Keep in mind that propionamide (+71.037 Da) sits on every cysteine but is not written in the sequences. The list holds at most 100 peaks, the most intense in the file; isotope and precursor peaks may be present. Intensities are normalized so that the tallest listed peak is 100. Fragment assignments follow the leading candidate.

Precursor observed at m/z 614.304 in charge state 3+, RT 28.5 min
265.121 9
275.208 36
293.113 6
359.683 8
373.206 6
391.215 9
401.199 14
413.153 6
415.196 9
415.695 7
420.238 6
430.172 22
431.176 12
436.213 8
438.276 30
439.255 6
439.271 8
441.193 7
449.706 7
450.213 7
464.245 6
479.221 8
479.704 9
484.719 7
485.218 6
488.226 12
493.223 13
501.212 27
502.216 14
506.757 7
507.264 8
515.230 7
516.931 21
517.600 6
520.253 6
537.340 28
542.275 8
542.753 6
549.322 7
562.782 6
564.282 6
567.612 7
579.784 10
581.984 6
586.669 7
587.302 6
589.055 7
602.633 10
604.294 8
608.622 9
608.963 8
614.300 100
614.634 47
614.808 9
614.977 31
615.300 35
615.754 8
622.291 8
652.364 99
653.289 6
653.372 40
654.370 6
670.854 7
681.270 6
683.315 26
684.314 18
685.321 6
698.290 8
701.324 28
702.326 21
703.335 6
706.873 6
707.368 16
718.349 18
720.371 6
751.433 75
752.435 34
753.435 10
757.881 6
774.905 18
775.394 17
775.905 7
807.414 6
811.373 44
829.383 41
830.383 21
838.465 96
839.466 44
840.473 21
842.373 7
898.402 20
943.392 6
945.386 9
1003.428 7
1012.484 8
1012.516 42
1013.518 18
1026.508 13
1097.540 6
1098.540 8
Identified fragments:
- y2 +KK, 275.208
- y3 +Y, 438.276
- y4 +V, 537.340
- y5 +D, 652.364
- y6 +V, 751.433
- y7 +S, 838.465
- y8 +C, 1012.516
- y8²⁺, 506.757
- y11²⁺ +LSQ, 670.854
- y13²⁺ +HA, 774.905
- y13³⁺, 516.931
- b2 +YE, 293.113
- b3 +H, 430.172
- b4 +A, 501.212
- b6 +LS, 701.324
- b7 +Q, 829.383
- b7²⁺, 415.196
- b8 +C, 1003.428
- b6-H2O, 683.315
- b7-H2O, 811.373
- b8-H2O²⁺, 493.223
- a2, 265.121
- prec-NH3³⁺, 608.622
- prec³⁺, 614.300
- b7²⁺ isotope, 415.695
- b3 isotope, 431.176
- b4 isotope, 502.216
- prec³⁺ isotope, 614.634
- y5 isotope, 653.372
- y5 2nd isotope, 654.370
- b6-H2O isotope, 684.314
- b6-H2O 2nd isotope, 685.321
- b6 isotope, 702.326
- b6 2nd isotope, 703.335
- y6 isotope, 752.435
- y6 2nd isotope, 753.435
- b7 isotope, 830.383
- y7 isotope, 839.466
- y7 2nd isotope, 840.473
- y8 isotope, 1013.518
Proposed sequence: YEHALSQCSVDVYKK [0.99]
Modifications: only the fixed ones; Chemical formula: C81H125N21O26S; Theoretical neutral mass: 1839.8825 Da; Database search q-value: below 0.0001; From protein: Dynactin subunit 1 (DCTN1, Q14203); Residues: 670-684; Neutral mass: 1839.890 Da; Order taken from the database: Y1-E2, L5-S6

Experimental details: This one is from Homo sapiens. Sample conditions: material: cerebral cortex; clinical group: chronic traumatic encephalopathy; extract: sarkosyl-insoluble fraction. Protease: trypsin. Data acquired on timsTOF Pro.